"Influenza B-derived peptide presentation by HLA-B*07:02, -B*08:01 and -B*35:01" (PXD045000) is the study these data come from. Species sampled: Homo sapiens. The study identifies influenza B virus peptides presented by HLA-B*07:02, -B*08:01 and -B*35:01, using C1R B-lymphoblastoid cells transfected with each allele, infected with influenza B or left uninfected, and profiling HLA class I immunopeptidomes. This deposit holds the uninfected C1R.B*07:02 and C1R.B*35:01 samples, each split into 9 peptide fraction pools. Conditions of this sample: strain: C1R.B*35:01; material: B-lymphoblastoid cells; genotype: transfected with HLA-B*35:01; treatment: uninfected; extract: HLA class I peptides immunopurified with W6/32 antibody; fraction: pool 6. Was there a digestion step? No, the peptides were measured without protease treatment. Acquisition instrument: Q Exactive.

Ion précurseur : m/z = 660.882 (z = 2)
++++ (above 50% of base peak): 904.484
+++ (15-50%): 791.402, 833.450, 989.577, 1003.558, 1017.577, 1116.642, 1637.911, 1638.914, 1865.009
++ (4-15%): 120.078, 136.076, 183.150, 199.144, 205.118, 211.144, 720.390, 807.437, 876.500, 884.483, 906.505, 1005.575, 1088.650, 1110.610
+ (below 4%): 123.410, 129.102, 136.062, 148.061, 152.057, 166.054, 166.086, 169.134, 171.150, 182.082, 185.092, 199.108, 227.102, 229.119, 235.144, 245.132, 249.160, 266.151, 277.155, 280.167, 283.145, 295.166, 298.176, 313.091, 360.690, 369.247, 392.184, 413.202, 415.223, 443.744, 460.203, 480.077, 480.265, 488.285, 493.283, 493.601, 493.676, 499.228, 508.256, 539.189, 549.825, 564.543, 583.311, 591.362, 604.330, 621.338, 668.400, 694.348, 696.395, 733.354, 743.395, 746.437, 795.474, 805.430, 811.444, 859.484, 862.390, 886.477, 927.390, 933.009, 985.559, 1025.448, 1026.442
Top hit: LPSVEGLHAIVVS - near certain
Mods: none | Monoisotopic mass: 1319.7449 Da | Explained intensity: 58% | Bond coverage: 10 of 12 | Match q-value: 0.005 | Protein: Ragulator complex protein LAMTOR3 (LAMTOR3, Q9UHA4) | Species: Homo sapiens | Precursor neutral mass: 1319.749 Da | Stretches of unproven order: V4-E5, V12-S13
Peak identities: 205.118 y2+ | 795.474 y8+ | 1110.610 y11+ | 604.330 y12++ | 211.144 b2+ | 298.176 b3+ | 583.311 b6+ | 696.395 b7+ | 833.450 b8+ | 904.484 b9+ | 1017.577 b10+ | 1116.642 b11+ | 906.505 y9-H2O+ | 1005.575 y10-H2O+ | 280.167 b3-H2O+ | 886.477 b9-H2O+ | 443.744 b9-H2O++ | 549.825 b11-H2O++ | 183.150 a2+ | 668.400 a7+ | 876.500 a9+ | 989.577 a10+ | 1088.650 a11+ | 171.150 internal-VV-CO | 185.092 internal-PS | 199.144 internal-VV | 229.119 internal-VE | 413.202 internal-PSVE